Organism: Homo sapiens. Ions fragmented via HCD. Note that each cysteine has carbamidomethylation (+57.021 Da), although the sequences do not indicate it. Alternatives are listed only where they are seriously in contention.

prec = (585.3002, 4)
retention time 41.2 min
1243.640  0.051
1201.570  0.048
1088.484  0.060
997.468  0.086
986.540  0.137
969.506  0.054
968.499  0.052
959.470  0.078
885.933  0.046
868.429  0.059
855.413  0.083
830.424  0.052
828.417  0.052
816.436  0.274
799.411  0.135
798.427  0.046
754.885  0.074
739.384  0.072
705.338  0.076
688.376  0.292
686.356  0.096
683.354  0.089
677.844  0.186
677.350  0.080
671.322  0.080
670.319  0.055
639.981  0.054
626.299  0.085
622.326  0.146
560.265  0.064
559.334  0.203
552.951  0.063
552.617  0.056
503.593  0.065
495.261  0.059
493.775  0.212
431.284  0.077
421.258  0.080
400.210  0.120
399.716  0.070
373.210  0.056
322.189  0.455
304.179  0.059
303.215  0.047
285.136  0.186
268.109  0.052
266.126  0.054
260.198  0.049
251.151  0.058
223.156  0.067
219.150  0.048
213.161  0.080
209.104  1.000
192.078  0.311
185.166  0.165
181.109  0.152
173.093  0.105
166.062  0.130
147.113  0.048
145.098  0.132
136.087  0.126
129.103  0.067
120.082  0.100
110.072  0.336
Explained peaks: y11 1243.640, y11²⁺ 622.326, y12²⁺ +Q 686.356, y13²⁺ +H 754.885, y13³⁺ 503.593, y14²⁺ +F 828.417, y14³⁺ 552.617, y15²⁺ +D 885.933, y16²⁺ +F 959.470, y16³⁺ 639.981, b2 +AH 209.104, b3 +L 322.189, b4 +V 421.258, b6 +FD 683.354, b7 +F 830.424, y12-H2O²⁺ 677.350, y12-NH3²⁺ 677.844, b3-H2O 304.179, a2 181.109, int. LV-CO 185.166, int. LV 213.161, int. HL-CO 223.156, int. HL 251.151, int. HQ 266.126, int. FH 285.136, immonium H 110.072, immonium F 120.082, y14³⁺ 13C 552.951
What it could be:
#1 AHLVFDFHQAVDGLQEVQRQ[Deamidated] (long shot)
#2 AHLVFDFHQAVDGLQ[Deamidated]EVQRQ (long shot)
#3 AHLVFDFHQAVDGLQEVQ[Deamidated]RQ (long shot)
Localization is not certain.
Protein: Adenylosuccinate synthetase isozyme 1 (ADSS1, Q8N142); Location: 134-153; Protein's organism: Homo sapiens; Precursor neutral mass: 2337.172 Da